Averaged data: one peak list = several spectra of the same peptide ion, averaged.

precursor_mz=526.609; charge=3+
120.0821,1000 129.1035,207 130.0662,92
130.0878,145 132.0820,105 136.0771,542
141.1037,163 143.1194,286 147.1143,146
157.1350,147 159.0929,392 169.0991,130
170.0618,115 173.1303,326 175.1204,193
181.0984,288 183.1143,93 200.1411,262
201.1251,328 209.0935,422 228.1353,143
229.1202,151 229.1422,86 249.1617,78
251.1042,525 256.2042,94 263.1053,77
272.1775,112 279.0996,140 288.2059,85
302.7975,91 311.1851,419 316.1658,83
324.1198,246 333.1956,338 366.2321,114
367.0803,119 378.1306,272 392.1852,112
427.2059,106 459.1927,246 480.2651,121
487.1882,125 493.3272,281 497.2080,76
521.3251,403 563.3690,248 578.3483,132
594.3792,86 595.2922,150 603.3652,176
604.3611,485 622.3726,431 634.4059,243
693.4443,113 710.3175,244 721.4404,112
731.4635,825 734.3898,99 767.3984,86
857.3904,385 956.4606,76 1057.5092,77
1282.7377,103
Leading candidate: [+57.0215]-RPPITVFDDFWK
Confidence: very high
Modified residues: carbamidomethylation on the N-terminus; Calculated monoisotopic mass: 1576.8038 Da; Source protein: NH(3)-dependent NAD(+) synthetase (nadE, P18843); Protein's organism: Escherichia coli; Stretches of unproven order: R1-P2, P3-I4
Annotation: 120.0821 = F immonium, 604.3611 = b5-H2O, 622.3726 = b5, 311.1851 = b2, 521.3251 = b4, 159.0929 = W immonium, 857.3904 = y6, 333.1956 = y2, 493.3272 = a4, 378.1306 = int FDD, 710.3175 = y5, 129.1035 = y1-H2O, 595.2922 = y4, 147.1143 = y1, 130.0878 = y1-NH3, 480.2651 = y3, 693.4443 = a6, 721.4404 = b6, 594.3792 = a5, 316.1658 = y2-NH3, 1057.5092 = y8, 956.4606 = y7

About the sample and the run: Sample species: Escherichia coli. Dissociation method: HCD.